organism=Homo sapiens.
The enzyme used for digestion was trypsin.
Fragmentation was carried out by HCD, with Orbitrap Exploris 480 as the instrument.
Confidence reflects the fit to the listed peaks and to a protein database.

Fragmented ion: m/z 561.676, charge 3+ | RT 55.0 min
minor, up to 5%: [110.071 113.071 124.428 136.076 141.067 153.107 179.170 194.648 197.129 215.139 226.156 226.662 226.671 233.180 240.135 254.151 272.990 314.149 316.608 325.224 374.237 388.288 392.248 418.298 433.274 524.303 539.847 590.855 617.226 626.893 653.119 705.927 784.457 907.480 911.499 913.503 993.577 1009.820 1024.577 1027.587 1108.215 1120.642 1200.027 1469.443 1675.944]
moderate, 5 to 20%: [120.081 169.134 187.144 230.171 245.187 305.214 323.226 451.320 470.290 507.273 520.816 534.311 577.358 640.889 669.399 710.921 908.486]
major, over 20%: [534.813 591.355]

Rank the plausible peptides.
* [+304.2071]-SDK[+304.2071]EIVGTLL (0.99)

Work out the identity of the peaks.
245.19,y2
392.25,b1
507.27,b2
470.29,b3^2
534.81,b4^2
591.36,b5^2
640.89,b6^2
669.40,b7^2
710.92,b8-H2O^2
187.14,TL-CO internal
197.13,TL-H2O internal
215.14,TL internal
305.21,cleaved tag